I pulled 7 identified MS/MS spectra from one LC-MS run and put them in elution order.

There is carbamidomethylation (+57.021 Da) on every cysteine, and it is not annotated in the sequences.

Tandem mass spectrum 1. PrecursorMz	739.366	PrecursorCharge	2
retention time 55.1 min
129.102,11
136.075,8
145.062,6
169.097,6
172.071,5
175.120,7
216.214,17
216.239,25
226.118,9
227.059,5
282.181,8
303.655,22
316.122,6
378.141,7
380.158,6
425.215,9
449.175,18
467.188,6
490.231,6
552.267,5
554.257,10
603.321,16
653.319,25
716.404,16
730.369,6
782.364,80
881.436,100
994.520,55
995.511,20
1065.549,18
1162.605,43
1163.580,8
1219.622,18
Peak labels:
| m/z | ion |
|---|---|
| 175.120 | y1 |
| 425.215 | y3 |
| 554.257 | y4 |
| 653.319 | y5 |
| 782.364 | y6 |
| 881.436 | y7 |
| 994.520 | y8 |
| 1065.549 | y9 |
| 1162.605 | y10 |
| 1219.622 | y11 |
| 145.062 | b2 |
| 316.122 | b4 |
| 467.188 | b6-NH3 |
| 730.369 | p-H2O²⁺ |
| 169.097 | int(PA) |
| 172.071 | int(GN) |
| 226.118 | int(GPA) |
| 282.181 | int(PAL) |
| 136.075 | Imm-Y |
Best hit: SGNGPALVEVESYR
Est. probability: 99%

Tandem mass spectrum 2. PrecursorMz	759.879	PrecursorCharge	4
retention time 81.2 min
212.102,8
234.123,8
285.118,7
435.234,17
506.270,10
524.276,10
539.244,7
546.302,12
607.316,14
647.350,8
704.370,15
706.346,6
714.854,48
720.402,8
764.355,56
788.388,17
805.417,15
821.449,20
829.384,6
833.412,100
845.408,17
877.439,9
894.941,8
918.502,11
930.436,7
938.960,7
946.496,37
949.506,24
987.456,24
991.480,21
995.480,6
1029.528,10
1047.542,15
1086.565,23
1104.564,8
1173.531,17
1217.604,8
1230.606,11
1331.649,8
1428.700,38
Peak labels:
| m/z | ion |
|---|---|
| 435.234 | y3 |
| 506.270 | y4 |
| 607.316 | y5 |
| 720.402 | y6 |
| 821.449 | y7 |
| 949.506 | y8 |
| 1086.565 | y9 |
| 1217.604 | y10 |
| 1331.649 | y11 |
| 1428.700 | y12 |
| 714.854 | y12²⁺ |
| 788.388 | y13²⁺ |
| 845.408 | y14²⁺ |
| 894.941 | y15²⁺ |
| 995.480 | y17²⁺ |
| 546.302 | b4 |
| 647.350 | b5 |
| 704.370 | b6 |
| 833.412 | b7 |
| 946.496 | b8 |
| 1047.542 | b9 |
| 524.276 | b9²⁺ |
| 706.346 | y12-NH3²⁺ |
| 1029.528 | b9-H2O |
| 1230.606 | b11-H2O |
| 805.417 | a7 |
| 918.502 | a8 |
| 212.102 | int(PN) |
Best hit: RFIETGEITNSVNFPNMHQTLTAPYR
Est. probability: 99%

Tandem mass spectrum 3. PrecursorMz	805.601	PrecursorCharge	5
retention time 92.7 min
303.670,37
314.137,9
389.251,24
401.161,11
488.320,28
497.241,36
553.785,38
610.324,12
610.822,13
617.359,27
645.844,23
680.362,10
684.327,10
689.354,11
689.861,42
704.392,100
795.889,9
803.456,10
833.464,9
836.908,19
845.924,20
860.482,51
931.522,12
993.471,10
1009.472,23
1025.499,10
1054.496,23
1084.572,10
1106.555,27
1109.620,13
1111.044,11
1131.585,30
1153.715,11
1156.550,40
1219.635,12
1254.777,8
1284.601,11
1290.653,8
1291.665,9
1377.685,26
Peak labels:
| m/z | ion |
|---|---|
| 389.251 | y3 |
| 488.320 | y4 |
| 617.359 | y5 |
| 704.392 | y6 |
| 803.456 | y7 |
| 860.482 | y8 |
| 931.522 | y9 |
| 1131.585 | y11 |
| 1054.496 | y19²⁺ |
| 1111.044 | y20²⁺ |
| 993.471 | b9 |
| 497.241 | b9²⁺ |
| 1106.555 | b10 |
| 553.785 | b10²⁺ |
| 1219.635 | b11 |
| 610.324 | b11²⁺ |
| 645.844 | b12²⁺ |
| 1377.685 | b13 |
| 689.354 | b13²⁺ |
| 845.924 | b16²⁺ |
| 680.362 | b13-H2O²⁺ |
| 836.908 | b16-H2O²⁺ |
| 610.822 | b11²⁺ 13C |
Best hit: SVRHPETGEIIASPDTLITEDM(+15.99)AHYIAEAGVSEVTIR
Est. probability: 90%

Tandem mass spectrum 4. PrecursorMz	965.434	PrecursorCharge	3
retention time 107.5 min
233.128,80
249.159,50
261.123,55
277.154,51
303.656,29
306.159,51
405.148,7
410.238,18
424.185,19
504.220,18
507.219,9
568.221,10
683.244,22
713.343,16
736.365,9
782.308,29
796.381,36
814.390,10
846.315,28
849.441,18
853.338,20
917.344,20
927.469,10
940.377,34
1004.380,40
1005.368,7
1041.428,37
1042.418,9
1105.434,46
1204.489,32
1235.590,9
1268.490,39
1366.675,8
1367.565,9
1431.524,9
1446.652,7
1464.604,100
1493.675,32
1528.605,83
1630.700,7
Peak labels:
| m/z | ion |
|---|---|
| 306.159 | y2 |
| 568.221 | y4 |
| 683.244 | y5 |
| 846.315 | y6 |
| 917.344 | y7 |
| 1004.380 | y8 |
| 1105.434 | y9 |
| 1268.490 | y10 |
| 1528.605 | y12 |
| 277.154 | b2 |
| 736.365 | b7 |
| 849.441 | b8 |
| 1366.675 | b13 |
| 504.220 | y4-CH4SO |
| 782.308 | y6-CH4SO |
| 940.377 | y8-CH4SO |
| 1041.428 | y9-CH4SO |
| 1204.489 | y10-CH4SO |
| 1464.604 | y12-CH4SO |
| 1235.590 | b12-H2O |
| 249.159 | a2 |
| 233.128 | int(YP-CO) |
| 261.123 | int(YP) |
| 410.238 | int(PAAGL) |
| 424.185 | int(YYP) |
Best hit: IYYPAAGLSTDTIPYYTSAYDM(+15.99)DMR
Est. probability: 95%

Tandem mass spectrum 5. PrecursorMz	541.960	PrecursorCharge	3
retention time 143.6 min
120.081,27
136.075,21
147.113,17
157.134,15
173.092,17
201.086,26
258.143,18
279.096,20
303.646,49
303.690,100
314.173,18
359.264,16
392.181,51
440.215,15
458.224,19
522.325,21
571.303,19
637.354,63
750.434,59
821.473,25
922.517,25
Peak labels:
| m/z | ion |
|---|---|
| 147.113 | y1 |
| 359.264 | y3 |
| 522.325 | y4 |
| 637.354 | y5 |
| 750.434 | y6 |
| 821.473 | y7 |
| 922.517 | y8 |
| 258.143 | b3 |
| 458.224 | b5 |
| 571.303 | b6 |
| 440.215 | b5-H2O |
| 173.092 | int(TA) |
| 201.086 | int(AE) |
| 279.096 | int(DY) |
| 392.181 | int(IDY) |
| 136.075 | Imm-Y |
Best hit: SGIAEIMTAIDYLVK
Est. probability: 99%

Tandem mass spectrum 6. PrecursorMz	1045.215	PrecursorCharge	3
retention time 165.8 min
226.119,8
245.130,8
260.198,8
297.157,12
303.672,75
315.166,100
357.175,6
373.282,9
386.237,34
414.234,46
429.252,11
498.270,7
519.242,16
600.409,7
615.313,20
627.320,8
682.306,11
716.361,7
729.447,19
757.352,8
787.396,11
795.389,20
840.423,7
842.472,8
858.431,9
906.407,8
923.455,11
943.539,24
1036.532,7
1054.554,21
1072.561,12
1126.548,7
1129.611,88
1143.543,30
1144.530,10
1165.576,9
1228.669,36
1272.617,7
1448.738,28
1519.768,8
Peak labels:
| m/z | ion |
|---|---|
| 260.198 | y2 |
| 373.282 | y3 |
| 600.409 | y5 |
| 729.447 | y6 |
| 943.539 | y8 |
| 1129.611 | y10 |
| 1228.669 | y11 |
| 1448.738 | y13 |
| 315.166 | b3 |
| 414.234 | b4 |
| 842.472 | b8 |
| 716.361 | y13-NH3²⁺ |
| 297.157 | b3-H2O |
| 386.237 | a4 |
| 245.130 | int(PF) |
| 357.175 | int(ENI) |
| 429.252 | int(PFAI) |
| 615.313 | int(PFAIAD) |
Best hit: SLNVPFAIADATALTEAGYVGEDVENILLK
Est. probability: 90%

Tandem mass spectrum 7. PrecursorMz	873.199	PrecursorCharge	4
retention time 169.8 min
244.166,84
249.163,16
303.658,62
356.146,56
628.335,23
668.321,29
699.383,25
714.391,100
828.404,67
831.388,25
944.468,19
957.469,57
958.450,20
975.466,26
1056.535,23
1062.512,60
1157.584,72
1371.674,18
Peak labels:
| m/z | ion |
|---|---|
| 244.166 | y2 |
| 714.391 | y6 |
| 957.469 | y8 |
| 1056.535 | y9 |
| 1157.584 | y10 |
| 628.335 | b6 |
| 828.404 | b8 |
| 975.466 | b9 |
| 1062.512 | b10 |
| 958.450 | b9-NH3 |
| 356.146 | int(PEE) |
| 668.321 | int(PEELAQ) |
Best hit: DAEKLAAEFSPEELAQYILTLTVQDPEMLPK
Est. probability: 90%

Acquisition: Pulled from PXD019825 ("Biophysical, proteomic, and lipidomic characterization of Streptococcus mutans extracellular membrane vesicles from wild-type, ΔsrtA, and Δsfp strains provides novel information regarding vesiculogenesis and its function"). Sample: Streptococcus mutans serotype C. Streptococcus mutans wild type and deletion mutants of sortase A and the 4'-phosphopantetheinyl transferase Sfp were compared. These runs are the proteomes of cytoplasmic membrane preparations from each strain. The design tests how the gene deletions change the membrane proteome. Sample conditions: material: cytoplasmic membrane; medium: Terleckyj defined medium; genotype: wild type. Protease: trypsin. These spectra were measured on Q Exactive HF.